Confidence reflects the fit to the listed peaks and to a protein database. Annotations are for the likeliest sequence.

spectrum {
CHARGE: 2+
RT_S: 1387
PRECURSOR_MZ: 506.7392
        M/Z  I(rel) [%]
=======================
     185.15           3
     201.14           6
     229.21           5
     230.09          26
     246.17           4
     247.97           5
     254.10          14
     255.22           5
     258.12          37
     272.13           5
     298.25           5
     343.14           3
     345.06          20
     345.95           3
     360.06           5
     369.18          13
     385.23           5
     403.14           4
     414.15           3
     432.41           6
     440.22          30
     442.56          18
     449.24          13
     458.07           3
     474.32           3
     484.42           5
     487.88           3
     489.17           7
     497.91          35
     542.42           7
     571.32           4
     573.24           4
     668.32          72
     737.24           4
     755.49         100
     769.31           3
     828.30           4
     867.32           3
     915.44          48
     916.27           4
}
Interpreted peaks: y2 +PR 272.13, y3 +A 343.14, y4 +P 440.22, y5 +M 571.32, y6 +P 668.32, y7 +S 755.49, y8 +C(cam) 915.44, b2 +PC(cam) 258.12, b3 +S 345.06, b5 +PM 573.24, y2-H2O 254.10, y7-H2O^2 369.18, y8-H2O^2 449.24, a2 230.09, a4 414.15, parent-H2O^2 497.91, y8 13C 916.27
Potential peptides:
  PC(cam)SPMPAPR	confident
PTMs: carbamidomethylation on C2 | Chemical formula: C42H69N13O12S2 | Theoretical neutral mass: 1011.4630 Da | Explained intensity: 79% | Backbone bonds with an ion: 7 of 8 | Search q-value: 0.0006 | Stretches of unproven order: P8-R9

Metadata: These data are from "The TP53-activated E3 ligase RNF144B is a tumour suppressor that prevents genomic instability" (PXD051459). Sample from Mus musculus. Digestion enzyme: trypsin. The peptide ions were fragmented by HCD; the mass spectrometer was Orbitrap Eclipse. Fragment masses are of low resolution, good to about 0.5 m/z.